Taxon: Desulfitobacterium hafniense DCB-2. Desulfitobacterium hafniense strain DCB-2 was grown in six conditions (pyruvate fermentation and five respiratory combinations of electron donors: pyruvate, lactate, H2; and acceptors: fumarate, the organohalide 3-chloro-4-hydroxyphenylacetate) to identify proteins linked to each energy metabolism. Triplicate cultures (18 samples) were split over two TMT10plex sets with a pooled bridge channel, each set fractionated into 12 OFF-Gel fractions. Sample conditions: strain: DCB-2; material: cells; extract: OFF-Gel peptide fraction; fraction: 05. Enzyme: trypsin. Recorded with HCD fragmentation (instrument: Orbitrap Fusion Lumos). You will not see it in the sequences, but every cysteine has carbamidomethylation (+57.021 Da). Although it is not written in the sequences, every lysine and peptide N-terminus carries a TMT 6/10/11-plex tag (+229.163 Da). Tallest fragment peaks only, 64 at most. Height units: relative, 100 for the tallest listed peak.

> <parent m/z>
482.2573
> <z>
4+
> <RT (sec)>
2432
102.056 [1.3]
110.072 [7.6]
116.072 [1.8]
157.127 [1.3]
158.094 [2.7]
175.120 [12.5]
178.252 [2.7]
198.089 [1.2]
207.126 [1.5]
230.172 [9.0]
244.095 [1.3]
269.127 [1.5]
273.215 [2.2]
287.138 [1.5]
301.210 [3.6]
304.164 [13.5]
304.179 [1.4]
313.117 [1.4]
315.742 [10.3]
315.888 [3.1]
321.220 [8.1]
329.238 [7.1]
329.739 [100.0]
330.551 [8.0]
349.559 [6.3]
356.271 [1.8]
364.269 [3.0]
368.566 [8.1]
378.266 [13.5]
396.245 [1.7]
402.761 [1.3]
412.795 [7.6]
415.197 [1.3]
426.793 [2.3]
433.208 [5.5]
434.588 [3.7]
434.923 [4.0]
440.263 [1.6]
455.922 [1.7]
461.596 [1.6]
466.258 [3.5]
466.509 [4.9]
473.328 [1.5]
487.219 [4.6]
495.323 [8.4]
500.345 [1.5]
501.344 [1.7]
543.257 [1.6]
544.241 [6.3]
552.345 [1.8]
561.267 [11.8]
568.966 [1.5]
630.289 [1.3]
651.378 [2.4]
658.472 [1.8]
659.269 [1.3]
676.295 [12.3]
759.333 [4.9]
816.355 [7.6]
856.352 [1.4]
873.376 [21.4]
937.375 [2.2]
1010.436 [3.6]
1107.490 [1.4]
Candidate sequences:
1. AKPPHGGM[Oxidation]DQEER | near certain, 99%
Elemental formula: C75[13C]8H134N22[15N]2O26S | Calculated mass: 1924.9831 Da | Precursor error: +8.8 ppm | Backbone bonds with an ion: 12 of 12 | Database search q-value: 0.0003 | Taxon: Desulfitobacterium hafniense | Observed mass: 1925.000 Da
Ion assignments: [(102.056, "immonium E"), (110.072, "immonium H"), (158.094, "y1-NH3"), (175.120, "y1"), (230.172, "whole tag"), (244.095, "int DQ"), (273.215, "a1"), (287.138, "y2-NH3"), (301.210, "b1"), (304.164, "y2"), (329.739, "b2^2+"), (330.551, "b5^3+"), (349.559, "b6^3+"), (368.566, "b7^3+"), (378.266, "b3^2+"), (415.197, "y3-H2O"), (426.793, "b4^2+"), (433.208, "y3"), (455.922, "b9^3+"), (466.258, "p-CH4SO^4+"), (466.509, "p-CH4SO^4+ 13C"), (495.323, "b5^2+"), (543.257, "y4-H2O"), (544.241, "y4-NH3"), (552.345, "b7^2+"), (561.267, "y4"), (658.472, "b2"), (659.269, "y5-NH3"), (676.295, "y5"), (759.333, "y6-CH4SO"), (816.355, "y7-CH4SO"), (873.376, "y8-CH4SO"), (937.375, "y8"), (1010.436, "y9-CH4SO"), (1107.490, "y10-CH4SO")]